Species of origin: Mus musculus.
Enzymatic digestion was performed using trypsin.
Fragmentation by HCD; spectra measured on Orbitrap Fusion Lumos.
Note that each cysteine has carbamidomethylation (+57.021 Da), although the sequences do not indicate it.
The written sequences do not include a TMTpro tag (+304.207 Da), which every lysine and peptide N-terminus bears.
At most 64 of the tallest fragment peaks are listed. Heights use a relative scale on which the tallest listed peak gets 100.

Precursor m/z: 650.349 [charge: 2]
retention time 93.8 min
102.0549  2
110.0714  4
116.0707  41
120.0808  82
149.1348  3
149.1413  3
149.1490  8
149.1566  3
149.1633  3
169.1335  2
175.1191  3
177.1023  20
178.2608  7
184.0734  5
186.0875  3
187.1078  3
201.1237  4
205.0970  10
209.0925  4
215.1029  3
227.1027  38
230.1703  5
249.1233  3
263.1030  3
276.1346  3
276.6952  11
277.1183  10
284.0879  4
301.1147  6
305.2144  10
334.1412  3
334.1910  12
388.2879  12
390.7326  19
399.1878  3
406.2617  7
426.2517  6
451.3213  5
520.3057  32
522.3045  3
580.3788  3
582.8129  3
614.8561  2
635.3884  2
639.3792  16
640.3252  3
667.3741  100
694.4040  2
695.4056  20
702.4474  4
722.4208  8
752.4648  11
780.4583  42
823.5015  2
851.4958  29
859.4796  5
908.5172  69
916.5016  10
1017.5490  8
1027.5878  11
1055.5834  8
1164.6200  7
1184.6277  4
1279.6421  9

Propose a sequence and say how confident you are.
TNFLAGFEP
Confidence in the match: 99%

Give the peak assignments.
[(116.0707, "y1"), (406.2617, "b1"), (520.3057, "b2"), (667.3741, "b3"), (780.4583, "b4"), (851.4958, "b5"), (908.5172, "b6"), (1055.5834, "b7"), (1184.6277, "b8"), (227.1027, "y2-H2O"), (639.3792, "a3"), (752.4648, "a4"), (823.5015, "a5"), (1027.5878, "a7"), (177.1023, "internal GF-CO"), (205.0970, "internal GF"), (249.1233, "internal FE-CO"), (276.1346, "internal AGF"), (277.1183, "internal FE"), (334.1412, "internal GFE"), (102.0549, "imm E"), (120.0808, "imm F"), (305.2144, "cleaved tag")]

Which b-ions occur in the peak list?
b1, b2, b3, b4, b5, b6, b7 and b8.

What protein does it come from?
ATP synthase F(1) complex subunit alpha, mitochondrial (Atp5f1a, Q03265), residues 545 to 553.